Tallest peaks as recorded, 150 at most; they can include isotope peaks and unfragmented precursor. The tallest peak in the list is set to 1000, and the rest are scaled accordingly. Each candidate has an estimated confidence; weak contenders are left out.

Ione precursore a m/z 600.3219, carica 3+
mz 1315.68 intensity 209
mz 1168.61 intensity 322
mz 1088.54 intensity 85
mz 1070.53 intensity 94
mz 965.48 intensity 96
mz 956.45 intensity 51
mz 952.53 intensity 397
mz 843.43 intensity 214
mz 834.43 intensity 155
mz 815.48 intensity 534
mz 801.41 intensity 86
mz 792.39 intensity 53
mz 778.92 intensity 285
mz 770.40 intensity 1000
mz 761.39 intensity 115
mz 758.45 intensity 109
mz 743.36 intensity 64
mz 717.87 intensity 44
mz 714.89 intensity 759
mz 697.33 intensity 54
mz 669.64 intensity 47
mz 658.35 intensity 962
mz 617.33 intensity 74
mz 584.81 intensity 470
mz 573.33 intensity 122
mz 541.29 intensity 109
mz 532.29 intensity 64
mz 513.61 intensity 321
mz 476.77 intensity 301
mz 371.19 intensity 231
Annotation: {"573.33": "y_5", "758.45": "y_6", "815.48": "y_7", "952.53": "y_8", "476.77": "y_8(2+)", "541.29": "y_9(2+)", "1168.61": "y_10", "584.81": "y_10(2+)", "1315.68": "y_11", "658.35": "y_11(2+)", "714.89": "y_12(2+)", "778.92": "y_13(2+)", "843.43": "y_14(2+)", "371.19": "b_3", "532.29": "y_9-H2O(2+)", "770.40": "y_13-NH3(2+)", "834.43": "y_14-H2O(2+)"}
Rank 1: LEQLFSEHGK[Carbamidomethyl]VVEAR, 85%
Modifications: carbamidomethylation on K10
Mass error: +3.6 ppm
Share of listed intensity explained: 84%
Residues the ladder does not order: V11-R15

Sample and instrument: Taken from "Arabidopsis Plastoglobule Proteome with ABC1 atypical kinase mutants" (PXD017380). The sample was prepared from Arabidopsis thaliana. The sample: strain: Col-0; time: 2.5 weeks growth; medium: soil, 16 hour photoperiod. Digest: trypsin. Acquisition was done on Q Exactive.